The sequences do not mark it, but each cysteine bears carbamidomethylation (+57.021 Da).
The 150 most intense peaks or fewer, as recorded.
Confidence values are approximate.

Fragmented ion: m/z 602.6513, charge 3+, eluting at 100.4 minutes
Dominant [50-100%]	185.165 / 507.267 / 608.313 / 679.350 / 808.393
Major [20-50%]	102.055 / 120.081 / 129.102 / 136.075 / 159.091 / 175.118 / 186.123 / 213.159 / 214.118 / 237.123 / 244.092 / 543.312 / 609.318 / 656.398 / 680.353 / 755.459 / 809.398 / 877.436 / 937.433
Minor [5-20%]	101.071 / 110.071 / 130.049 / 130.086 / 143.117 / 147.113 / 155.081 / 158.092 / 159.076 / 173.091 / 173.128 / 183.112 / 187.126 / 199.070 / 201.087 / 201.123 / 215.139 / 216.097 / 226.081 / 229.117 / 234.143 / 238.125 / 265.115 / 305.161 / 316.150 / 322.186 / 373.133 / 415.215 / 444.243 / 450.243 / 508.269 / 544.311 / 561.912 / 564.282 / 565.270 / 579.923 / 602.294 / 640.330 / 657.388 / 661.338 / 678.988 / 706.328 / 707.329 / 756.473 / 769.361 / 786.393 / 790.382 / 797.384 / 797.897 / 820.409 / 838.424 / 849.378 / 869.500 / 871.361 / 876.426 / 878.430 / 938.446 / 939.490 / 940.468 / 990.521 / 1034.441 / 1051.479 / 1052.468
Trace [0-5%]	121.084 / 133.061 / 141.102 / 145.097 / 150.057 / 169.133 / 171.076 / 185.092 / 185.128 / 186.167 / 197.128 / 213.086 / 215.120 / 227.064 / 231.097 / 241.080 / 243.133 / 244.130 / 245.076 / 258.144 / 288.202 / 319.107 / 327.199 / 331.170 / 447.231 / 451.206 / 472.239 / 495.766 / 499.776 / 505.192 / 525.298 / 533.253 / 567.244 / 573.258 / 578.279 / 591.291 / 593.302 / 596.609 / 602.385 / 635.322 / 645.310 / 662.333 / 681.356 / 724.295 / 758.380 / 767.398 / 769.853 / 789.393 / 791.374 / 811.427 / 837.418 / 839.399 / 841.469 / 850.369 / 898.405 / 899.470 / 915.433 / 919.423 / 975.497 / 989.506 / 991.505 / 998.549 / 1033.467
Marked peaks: y6 at 679.35, y5 at 608.31, y4 at 507.27, y7 at 808.39, a2 at 185.17, imm. E at 102.06, y6 isotope at 680.35, b5 at 543.31, y1 at 175.12, int(VN-CO) at 186.12, b6 at 656.40, imm. F at 120.08, y5 isotope at 609.32, int(VN) at 214.12, int(NE) at 244.09, y7 isotope at 809.40, y8 at 937.43, b2 at 213.16, b7 at 755.46, int(DL-CO) at 201.12, y9 at 1051.48, y4 isotope at 508.27, y7-H2O at 790.38, y2 at 322.19, int(EA) at 201.09, int(IKSD) at 444.24, int(DL) at 229.12, int(AT) at 173.09, int(NE-H2O) at 226.08, b8 at 869.50, int(SDLV) at 415.22, y3 at 450.24, imm. Q at 101.07, int(NE-CO) at 216.10, y6-H2O at 661.34, int(NEE) at 373.13, int(SDL) at 316.15, y2-NH3 at 305.16, int(VN-CO) isotope at 187.13, b5 isotope at 544.31, int(AT-H2O) at 155.08, y1-NH3 at 158.09, int(TG) at 159.08, y9-NH3 at 1034.44, b9 at 998.55, y5-NH3 at 591.29, y6-H2O 2+ at 331.17, y8-H2O at 919.42, a2 isotope at 186.17, b9 2+ at 499.78, int(VN) isotope at 215.12, b5-H2O at 525.30, int(LVN) at 327.20, int(AT-CO) at 145.10, imm. F isotope at 121.08, y9-H2O at 1033.47, y6 2nd isotope at 681.36
Top hit: VIKSDLVNEEATGQFR, probability 99%
Modified residues: none
Molecular formula: C78H128N22O27
Matched intensity: 59%
Cleavages seen: 12 of 15
Source protein: Cell adhesion molecule CEACAM5 (CEACAM5, P06731)
Measured neutral mass: 1804.932 Da
Residues whose order the peaks leave open: V1-I2, K3-D5

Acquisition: The sample was sourced from Homo sapiens. The sample: material: colorectal tissue, microdissected cells (FFPE); clinical group: cancer. Fragmentation by HCD.